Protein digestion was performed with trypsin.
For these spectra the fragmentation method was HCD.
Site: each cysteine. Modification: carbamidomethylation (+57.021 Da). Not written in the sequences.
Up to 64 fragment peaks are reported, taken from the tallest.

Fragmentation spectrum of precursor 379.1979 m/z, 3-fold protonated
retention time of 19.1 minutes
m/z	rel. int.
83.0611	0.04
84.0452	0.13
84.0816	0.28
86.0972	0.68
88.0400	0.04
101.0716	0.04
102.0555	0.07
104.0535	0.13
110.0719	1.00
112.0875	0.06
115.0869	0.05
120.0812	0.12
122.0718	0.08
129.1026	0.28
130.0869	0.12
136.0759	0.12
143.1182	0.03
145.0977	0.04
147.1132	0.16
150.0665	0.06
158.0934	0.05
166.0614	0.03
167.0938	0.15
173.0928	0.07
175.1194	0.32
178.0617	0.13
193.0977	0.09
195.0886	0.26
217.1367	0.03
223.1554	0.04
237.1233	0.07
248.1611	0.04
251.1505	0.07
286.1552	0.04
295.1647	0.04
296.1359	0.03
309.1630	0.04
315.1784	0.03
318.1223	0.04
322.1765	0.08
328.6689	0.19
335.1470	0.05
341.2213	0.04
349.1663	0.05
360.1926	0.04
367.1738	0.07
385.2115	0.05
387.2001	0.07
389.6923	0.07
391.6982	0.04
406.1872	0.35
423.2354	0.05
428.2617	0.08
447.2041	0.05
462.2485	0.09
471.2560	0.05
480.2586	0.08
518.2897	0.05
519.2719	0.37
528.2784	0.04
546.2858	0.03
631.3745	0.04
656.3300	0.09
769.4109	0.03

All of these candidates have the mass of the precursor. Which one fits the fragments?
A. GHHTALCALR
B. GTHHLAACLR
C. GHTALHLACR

Candidate C. Matched b and y ions stand at 5 for A, 5 for B and 14 for C.

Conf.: 99%
Peak annotations: 175.1194 y1, 335.1470 y2, 406.1872 y3, 519.2719 y4, 656.3300 y5, 328.6689 y5++, 769.4109 y6, 385.2115 y6++, 471.2560 y8++, 360.1926 y9+++, 195.0886 b2, 296.1359 b3, 367.1738 b4, 480.2586 b5, 309.1630 b6++, 158.0934 y1-NH3, 318.1223 y2-NH3, 349.1663 b4-H2O, 462.2485 b5-H2O, 167.0938 a2, 145.0977 int. TA-CO, 173.0928 int. TA, 223.1554 int. LH-CO, 251.1505 int. LH, 423.2354 int. HTAL, 86.0972 L/I immonium, 110.0719 H immonium, 112.0875 R-NH3 immonium